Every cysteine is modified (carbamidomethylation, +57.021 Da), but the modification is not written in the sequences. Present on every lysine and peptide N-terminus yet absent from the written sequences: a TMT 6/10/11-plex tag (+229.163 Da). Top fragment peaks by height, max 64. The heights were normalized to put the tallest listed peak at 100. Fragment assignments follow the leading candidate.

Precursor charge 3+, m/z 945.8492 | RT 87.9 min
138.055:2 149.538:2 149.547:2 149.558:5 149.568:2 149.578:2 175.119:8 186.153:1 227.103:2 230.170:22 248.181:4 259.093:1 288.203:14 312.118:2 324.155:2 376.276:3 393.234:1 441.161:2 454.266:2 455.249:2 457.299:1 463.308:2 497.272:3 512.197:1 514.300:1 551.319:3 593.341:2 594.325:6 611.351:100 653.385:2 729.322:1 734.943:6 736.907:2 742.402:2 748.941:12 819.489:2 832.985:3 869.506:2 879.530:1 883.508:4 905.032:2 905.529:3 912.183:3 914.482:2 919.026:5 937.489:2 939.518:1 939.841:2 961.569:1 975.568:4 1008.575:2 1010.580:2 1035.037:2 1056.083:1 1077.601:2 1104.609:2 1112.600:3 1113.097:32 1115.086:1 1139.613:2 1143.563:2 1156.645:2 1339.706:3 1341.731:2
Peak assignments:
mz,ion
175.119,y1 +R
288.203,y2 +L
514.300,y4 +PE
611.351,y5 +P
914.482,y14 2+
393.234,b1 +Y
879.530,b3 +KE
1008.575,b4 +E
1139.613,b5 +M
748.941,b6 2+ +K
832.985,b8 2+ +PA
883.508,b9 2+ +T
919.026,b10 2+ +A
975.568,b11 2+ +I
1113.097,b13 2+ +CD
497.272,y4-NH3
593.341,y5-H2O
594.325,y5-NH3
939.841,parent-H2O 3+
227.103,internal PE
259.093,internal EE
324.155,internal PPE
454.266,internal PATAI
230.170,cleaved tag
Proposed peptide: YKEEMKPATAICDPPELR
Est. probability: 0.99
Theoretical neutral mass: 2834.5279 Da
Explained intensity: 73%
Backbone bonds with an ion: 13 of 17
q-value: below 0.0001
Neutral mass: 2834.526 Da

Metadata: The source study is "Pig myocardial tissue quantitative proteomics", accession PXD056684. The sample was obtained from Sus scrofa domesticus. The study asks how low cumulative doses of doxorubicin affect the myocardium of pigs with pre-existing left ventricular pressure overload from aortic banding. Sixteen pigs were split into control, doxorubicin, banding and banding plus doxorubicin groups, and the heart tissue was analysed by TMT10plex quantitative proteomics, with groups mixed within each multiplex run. Sample conditions: strain: Large White; material: myocardial tissue. The protease used was trypsin. Fragmentation: HCD; instrument: Orbitrap Fusion.